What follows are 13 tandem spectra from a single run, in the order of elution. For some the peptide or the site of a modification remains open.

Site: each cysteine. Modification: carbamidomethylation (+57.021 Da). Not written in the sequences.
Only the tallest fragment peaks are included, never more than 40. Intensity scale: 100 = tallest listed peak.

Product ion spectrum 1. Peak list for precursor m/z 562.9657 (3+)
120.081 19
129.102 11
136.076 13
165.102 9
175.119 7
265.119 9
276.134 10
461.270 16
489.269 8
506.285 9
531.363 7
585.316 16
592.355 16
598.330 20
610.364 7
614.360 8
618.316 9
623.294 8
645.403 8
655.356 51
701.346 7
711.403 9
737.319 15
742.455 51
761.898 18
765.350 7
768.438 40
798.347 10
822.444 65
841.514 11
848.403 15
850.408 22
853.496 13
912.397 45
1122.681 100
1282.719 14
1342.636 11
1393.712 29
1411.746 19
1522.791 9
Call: FQELSADKLGHAGSVK 99%
PTMs: none
Molecular formula: C74H119N21O24
Protein match: T-complex protein 1 subunit epsilon (CHLRE_03g156750v5, A8J7J2)
Matched peaks: 461.270 [y5], 598.330 [y6], 655.356 [y7], 768.438 [y8], 506.285 [y10(2+)], 585.316 [y12(2+)], 1282.719 [y13], 1411.746 [y14], 276.134 [b2], 129.102 [y1-18], 1522.791 [b15-18], 761.898 [b15-18(2+)], 120.081 [immonium F]

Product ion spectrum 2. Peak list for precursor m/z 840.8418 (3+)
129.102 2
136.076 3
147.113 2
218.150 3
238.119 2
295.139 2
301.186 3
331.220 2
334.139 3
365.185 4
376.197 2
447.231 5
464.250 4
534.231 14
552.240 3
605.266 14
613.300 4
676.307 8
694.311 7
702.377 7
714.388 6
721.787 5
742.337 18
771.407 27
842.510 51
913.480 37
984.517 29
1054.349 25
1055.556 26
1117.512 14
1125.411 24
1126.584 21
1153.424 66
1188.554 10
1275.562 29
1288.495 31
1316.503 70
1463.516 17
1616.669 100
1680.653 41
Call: no confident match

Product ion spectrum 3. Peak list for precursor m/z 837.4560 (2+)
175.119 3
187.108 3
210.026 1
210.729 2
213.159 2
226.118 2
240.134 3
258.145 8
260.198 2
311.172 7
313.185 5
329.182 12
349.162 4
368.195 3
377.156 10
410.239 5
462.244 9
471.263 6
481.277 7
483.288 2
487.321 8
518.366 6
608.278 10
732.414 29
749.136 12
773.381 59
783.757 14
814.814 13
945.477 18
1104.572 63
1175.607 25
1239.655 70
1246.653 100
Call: SVAAVAASATTAGEGAVLK 90%
PTMs: none
Molecular formula: C71H124N20O26
Protein match: Uncharacterized protein (CHLRE_06g263250v5, A0A2K3DMT2)
Matched peaks: 260.198 [y2], 487.321 [y5], 1104.572 [y12], 1175.607 [y13], 1246.653 [y14], 187.108 [b2], 258.145 [b3], 329.182 [b4], 240.134 [b3-18], 311.172 [b4-18], 410.239 [b5-18], 481.277 [b6-18], 213.159 [int(VL)], 313.185 [int(AAVA)]

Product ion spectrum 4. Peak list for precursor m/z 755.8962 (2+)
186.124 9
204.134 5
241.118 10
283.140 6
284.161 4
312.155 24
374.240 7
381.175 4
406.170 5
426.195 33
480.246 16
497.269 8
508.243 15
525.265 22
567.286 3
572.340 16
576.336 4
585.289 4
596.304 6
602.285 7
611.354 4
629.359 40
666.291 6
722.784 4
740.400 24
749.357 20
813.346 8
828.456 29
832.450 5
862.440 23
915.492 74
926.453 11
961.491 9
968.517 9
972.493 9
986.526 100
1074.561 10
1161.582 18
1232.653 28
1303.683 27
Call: EAPQVADELQAALR 60%
Matched peaks: 915.492 [y8], 986.526 [y9], 426.195 [b4], 525.265 [b5], 596.304 [b6], 968.517 [y9-18], 508.243 [b5-17], 497.269 [a5]
Probable co-eluting peptide: NVSIYQQQASALEANASKDVK (3+, m/z 755.39): 576.336 [y5], 832.450 [y8], 961.491 [y9], 1232.653 [y12], 1303.683 [y13]

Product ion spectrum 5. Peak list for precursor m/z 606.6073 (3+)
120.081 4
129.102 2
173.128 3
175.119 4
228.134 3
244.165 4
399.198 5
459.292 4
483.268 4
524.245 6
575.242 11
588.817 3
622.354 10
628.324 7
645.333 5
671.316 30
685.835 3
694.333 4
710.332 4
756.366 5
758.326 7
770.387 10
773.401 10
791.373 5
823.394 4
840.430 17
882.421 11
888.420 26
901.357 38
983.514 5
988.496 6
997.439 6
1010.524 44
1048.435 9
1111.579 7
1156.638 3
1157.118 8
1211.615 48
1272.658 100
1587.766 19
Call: DRDTSPNDFVFYADR 90%
PTMs: none
Molecular formula: C79H112N22O28
Protein match: Uridine kinase (CHLRE_16g681850v5, A0A2K3CV13)
Matched peaks: 175.119 [y1], 524.245 [y4], 671.316 [y5], 770.387 [y6], 575.242 [b5], 901.357 [b8], 1048.435 [b9], 120.081 [immonium F]

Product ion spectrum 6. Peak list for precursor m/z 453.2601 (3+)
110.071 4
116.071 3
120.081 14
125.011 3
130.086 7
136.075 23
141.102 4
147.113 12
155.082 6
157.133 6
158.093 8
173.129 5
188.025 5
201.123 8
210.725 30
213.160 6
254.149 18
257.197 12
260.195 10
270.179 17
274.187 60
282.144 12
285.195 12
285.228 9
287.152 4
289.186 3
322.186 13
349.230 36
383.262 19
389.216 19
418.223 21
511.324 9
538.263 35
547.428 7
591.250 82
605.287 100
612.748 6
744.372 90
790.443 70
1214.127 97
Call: VAVIVATVTDDVR 90%
PTMs: none
Molecular formula: C59H104N16O20
Protein match: Large ribosomal subunit protein uL15/eL18 domain-containing protein (CHLRE_12g512600v5, A8IKZ2)
Matched peaks: 274.187 [y2], 389.216 [y3], 605.287 [y5], 270.179 [b3], 383.262 [b4], 158.093 [y1-17]

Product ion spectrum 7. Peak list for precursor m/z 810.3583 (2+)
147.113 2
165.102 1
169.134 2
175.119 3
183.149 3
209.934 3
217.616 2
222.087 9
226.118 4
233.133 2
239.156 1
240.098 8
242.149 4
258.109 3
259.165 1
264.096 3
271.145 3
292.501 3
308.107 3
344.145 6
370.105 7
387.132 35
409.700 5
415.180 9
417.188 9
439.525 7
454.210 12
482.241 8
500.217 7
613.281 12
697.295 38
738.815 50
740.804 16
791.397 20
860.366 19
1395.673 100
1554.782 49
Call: EQM[Oxidation]LELYNEFCK 90%
PTMs: oxidation on M3
Molecular formula: C70H106N16O24S2
Matched peaks: 147.113 [y1], 454.210 [y3], 697.295 [y5], 860.366 [y6], 258.109 [b2], 240.098 [b2-18], 387.132 [b3-18], 500.217 [b4-18]

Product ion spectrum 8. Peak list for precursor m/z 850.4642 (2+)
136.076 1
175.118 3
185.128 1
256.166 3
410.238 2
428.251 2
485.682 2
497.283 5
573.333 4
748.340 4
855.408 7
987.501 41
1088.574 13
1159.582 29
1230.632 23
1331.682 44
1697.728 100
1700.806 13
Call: LAAITAATPTSELGLDR 99%
PTMs: none
Molecular formula: C73H126N20O26
Protein match: RNA helicase (CHLRE_02g118300v5, A8JGT1)
Matched peaks: 175.118 [y1], 573.333 [y5], 987.501 [y9], 1088.574 [y10], 1159.582 [y11], 1230.632 [y12], 1331.682 [y13], 185.128 [b2], 256.166 [b3]

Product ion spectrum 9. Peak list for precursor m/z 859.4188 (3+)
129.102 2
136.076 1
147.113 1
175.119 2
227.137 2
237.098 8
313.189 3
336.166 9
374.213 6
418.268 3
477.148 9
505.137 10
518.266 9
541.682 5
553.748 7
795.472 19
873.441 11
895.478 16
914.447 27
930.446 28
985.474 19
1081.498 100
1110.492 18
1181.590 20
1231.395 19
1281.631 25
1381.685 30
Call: no confident match

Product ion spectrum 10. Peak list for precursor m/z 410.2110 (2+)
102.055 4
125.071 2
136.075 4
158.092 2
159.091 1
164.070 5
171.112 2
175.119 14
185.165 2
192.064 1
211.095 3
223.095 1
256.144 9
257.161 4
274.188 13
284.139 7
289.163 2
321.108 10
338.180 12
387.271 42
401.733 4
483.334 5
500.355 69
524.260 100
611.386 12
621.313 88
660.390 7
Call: unidentified

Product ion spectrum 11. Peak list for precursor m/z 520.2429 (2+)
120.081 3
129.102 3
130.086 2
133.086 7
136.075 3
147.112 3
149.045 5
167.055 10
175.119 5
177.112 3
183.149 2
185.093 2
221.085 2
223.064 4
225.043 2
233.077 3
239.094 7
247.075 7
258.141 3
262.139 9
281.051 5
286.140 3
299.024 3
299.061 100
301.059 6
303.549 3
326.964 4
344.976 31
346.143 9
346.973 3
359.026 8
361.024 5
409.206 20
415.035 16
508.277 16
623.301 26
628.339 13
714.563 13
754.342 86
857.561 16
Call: DGIMDVFDK 99%
PTMs: none
Molecular formula: C45H70N10O16S
Protein match: Aconitate hydratase, mitochondrial (CHLRE_01g042750v5, A0A2K3E7I5)
Matched peaks: 147.112 [y1], 262.139 [y2], 409.206 [y3], 508.277 [y4], 623.301 [y5], 754.342 [y6], 286.140 [b3], 129.102 [y1-18], 130.086 [y1-17], 258.141 [a3], 346.143 [int(MDV)], 120.081 [immonium F]

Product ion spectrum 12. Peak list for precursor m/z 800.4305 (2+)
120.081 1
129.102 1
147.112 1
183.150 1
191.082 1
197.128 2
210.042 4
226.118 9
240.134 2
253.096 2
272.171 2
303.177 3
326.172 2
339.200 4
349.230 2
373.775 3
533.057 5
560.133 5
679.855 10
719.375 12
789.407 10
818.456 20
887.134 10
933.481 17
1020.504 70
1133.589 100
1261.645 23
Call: AGLPQLSDVFVSNPR 99%
PTMs: none
Molecular formula: C71H114N20O22
Protein match: S1 motif domain-containing protein (CHLRE_10g428750v5, A0A2K3D9Q2)
Matched peaks: 272.171 [y2], 719.375 [y6], 818.456 [y7], 933.481 [y8], 1020.504 [y9], 1133.589 [y10], 1261.645 [y11], 679.855 [y12(2+)], 339.200 [b4], 226.118 [int(PQ)], 120.081 [immonium F]

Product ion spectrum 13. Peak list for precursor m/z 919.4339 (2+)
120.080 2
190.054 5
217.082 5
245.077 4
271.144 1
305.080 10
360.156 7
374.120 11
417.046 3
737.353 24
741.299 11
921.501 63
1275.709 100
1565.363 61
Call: [Acetyl]-M[Oxidation]DEEPPFNLALNVYK 60%
Matched peaks: 1275.709 [y11], 190.054 [b1], 305.080 [b2], 374.120 [int(DEE)], 120.080 [immonium F]

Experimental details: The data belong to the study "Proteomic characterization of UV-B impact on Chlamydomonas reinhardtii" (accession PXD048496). The sample analysed here came from Chlamydomonas reinhardtii. The sample: material: cells, membrane-enriched pellet; treatment: control (UV-B blocked); time: 16 h; medium: High Salt Medium. Protein digestion was performed with trypsin. For these measurements the instrument was Q Exactive HF.